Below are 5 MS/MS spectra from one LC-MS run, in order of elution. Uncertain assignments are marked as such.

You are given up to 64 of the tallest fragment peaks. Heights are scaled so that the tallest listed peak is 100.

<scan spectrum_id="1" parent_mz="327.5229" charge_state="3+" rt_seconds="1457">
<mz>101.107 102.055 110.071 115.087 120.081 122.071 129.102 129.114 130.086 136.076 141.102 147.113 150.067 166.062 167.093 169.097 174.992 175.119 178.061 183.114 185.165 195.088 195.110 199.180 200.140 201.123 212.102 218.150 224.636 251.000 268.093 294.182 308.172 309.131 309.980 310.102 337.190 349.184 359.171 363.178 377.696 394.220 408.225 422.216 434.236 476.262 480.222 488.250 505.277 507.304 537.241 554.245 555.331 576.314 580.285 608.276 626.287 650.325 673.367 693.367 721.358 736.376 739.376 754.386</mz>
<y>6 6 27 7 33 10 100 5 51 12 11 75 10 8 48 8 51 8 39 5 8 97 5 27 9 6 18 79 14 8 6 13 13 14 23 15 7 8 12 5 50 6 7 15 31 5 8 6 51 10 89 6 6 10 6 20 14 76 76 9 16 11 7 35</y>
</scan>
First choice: ILGGH[Carbamidomethyl]LDAK
Match confidence: fair
Next best: ILGGHLD[Carbamidomethyl]AK (speculative)
Peak identities, assuming the first:
129.10 y1-H2O+
218.15 y2+
147.11 y1+
130.09 y1-NH3+
377.70 y7++
167.09 y3++
754.39 y7+
434.24 y8++
110.07 immonium H
199.18 a2+
422.22 int. LGGH[Carbamidomethyl]
309.13 int. GGH[Carbamidomethyl]
736.38 y7-H2O+
200.14 y2-H2O+
349.18 y6++
480.22 int. GH[Carbamidomethyl]LD
101.11 immonium K
201.12 y2-NH3+

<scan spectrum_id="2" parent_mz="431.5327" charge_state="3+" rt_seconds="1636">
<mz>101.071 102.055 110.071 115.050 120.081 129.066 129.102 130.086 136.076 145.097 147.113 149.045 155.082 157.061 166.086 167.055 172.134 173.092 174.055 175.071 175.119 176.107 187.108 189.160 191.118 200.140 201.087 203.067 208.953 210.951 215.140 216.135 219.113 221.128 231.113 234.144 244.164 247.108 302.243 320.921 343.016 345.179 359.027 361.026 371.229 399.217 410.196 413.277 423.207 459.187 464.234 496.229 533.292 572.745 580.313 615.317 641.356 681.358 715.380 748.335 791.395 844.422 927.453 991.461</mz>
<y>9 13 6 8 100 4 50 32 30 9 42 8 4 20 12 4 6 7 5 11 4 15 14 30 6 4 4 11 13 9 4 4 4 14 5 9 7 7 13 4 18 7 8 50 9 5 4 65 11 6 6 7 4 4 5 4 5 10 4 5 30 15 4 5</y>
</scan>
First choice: SDVM[Oxidation]YTDW[Trp->Kynurenin]KK
Match confidence: good
Mods: oxidation on M4 and oxidation to kynurenine on W8
Formula: C56H85N13O20S
Matched intensity: 26%
Residues whose order the peaks leave open: S1-D2, D7-K9
Peak identities:
129.10 y1-H2O+
147.11 y1+
130.09 y1-NH3+
136.08 immonium Y
844.42 y6+
175.07 a2+
203.07 b2+
681.36 y5+
496.23 y7++
464.23 y7-CH4SO++
580.31 y4+
991.46 y7+

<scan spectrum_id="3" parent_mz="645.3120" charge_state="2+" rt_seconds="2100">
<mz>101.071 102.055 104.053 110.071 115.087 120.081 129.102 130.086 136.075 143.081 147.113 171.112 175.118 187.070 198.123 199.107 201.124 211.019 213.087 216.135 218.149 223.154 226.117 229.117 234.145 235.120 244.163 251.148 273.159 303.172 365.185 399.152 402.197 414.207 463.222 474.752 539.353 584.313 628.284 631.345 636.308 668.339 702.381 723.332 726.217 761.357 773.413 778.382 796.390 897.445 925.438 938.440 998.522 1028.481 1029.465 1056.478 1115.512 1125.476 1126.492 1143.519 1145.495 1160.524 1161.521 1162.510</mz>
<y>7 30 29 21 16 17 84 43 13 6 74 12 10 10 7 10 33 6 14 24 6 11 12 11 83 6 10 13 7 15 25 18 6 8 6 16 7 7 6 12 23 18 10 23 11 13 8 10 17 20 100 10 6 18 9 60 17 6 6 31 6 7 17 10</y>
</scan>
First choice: ET[Dehydrated]EGLRQEMSK
Match confidence: speculative
Next best: ETE[Dehydrated]GLRQEMSK (speculative); E[Dehydrated]TEGLRQEMSK (speculative)
Peak identities, assuming the first:
925.44 b8+
129.10 y1-H2O+
234.15 y2+
147.11 y1+
1056.48 b9+
130.09 y1-NH3+
1143.52 b10+
102.06 a1+
104.05 immonium M
365.19 y3+
216.14 y2-H2O+
636.31 parent-H2O++
897.45 a8+
1028.48 a9+
399.15 b4+
668.34 b6+
1115.51 a10+
796.39 b7+
474.75 y8++
213.09 b2+
761.36 y6-NH3+
171.11 int. GL
187.07 int. EG
778.38 y6+
414.21 int. RQE
101.07 immonium Q
463.22 b8++
1126.49 b10-NH3+

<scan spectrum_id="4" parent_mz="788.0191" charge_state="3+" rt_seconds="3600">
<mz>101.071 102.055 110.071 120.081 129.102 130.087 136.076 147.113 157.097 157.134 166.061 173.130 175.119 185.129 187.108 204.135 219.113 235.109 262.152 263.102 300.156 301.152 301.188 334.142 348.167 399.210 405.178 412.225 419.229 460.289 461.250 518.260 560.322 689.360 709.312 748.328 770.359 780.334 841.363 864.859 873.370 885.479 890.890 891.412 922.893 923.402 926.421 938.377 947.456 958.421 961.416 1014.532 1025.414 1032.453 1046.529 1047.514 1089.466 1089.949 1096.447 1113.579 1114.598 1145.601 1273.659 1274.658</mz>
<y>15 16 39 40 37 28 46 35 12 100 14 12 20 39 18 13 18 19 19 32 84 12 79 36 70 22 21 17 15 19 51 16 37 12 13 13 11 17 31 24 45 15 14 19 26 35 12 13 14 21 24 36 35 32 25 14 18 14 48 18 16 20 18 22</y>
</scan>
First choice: ALDFAVGEYNK[Carboxymethyl]ASNDM[Oxidation]YHSR
Match confidence: fair
Peak identities:
157.13 a2+
300.16 b3+
1096.45 y9+
136.08 immonium Y
873.37 y14++
120.08 immonium F
185.13 b2+
110.07 immonium H
334.14 int. DFA
1025.41 y8+
923.40 y15++ 13C
1032.45 y9-CH4SO+
841.36 y14-CH4SO++
922.89 y15++
961.42 y8-CH4SO+
864.86 y14-NH3++
399.21 y3+
958.42 y16++
175.12 y1+
262.15 y2+
1089.47 y18++
780.33 y12++
102.06 immonium E
518.26 b5+
709.31 y5+
938.38 y7+
926.42 y16-CH4SO++

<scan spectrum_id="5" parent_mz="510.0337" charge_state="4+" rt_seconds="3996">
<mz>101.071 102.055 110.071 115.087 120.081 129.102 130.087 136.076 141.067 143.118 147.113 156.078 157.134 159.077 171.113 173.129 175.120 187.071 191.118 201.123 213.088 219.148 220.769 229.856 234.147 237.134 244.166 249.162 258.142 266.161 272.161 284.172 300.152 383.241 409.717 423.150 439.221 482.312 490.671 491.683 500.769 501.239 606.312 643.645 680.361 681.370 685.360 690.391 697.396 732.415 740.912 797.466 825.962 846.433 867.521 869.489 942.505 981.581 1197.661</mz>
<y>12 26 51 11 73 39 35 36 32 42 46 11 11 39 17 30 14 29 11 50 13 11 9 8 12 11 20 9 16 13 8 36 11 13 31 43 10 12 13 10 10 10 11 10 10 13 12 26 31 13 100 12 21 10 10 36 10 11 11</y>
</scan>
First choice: ADLSGITGARN[Deamidated]LAVSQVVHK
Match confidence: good
Mods: deamidation on N11
Formula: C87H149N27O29
Matched intensity: 59%
Residues whose order the peaks leave open: A1-D2, G8-R10, N11-L12, S15-Q16
Peak identities:
740.91 y14++
110.07 immonium H
201.12 int. LS
147.11 y1+
143.12 int. GI-CO
129.10 y1-H2O+
159.08 a2+
284.17 y2+
869.49 y17++
130.09 y1-NH3+
697.40 y6+
173.13 int. LS-CO
187.07 b2+
690.39 y13++
825.96 y16++
171.11 int. GI
266.16 y7+++
732.42 y14-NH3++
383.24 y3+
482.31 y4+
101.07 immonium Q
797.47 y15++
237.13 int. VH
300.15 b3+
942.51 b10+
867.52 y8+
680.36 y6-NH3+
272.16 a3+

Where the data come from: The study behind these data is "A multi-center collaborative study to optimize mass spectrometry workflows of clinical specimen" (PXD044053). Species of origin: Homo sapiens. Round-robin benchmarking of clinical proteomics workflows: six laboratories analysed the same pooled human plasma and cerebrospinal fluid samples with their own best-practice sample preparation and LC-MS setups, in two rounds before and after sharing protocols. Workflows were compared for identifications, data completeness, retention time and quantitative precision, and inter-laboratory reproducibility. Protease: trypsin. Peptides were fragmented with HCD.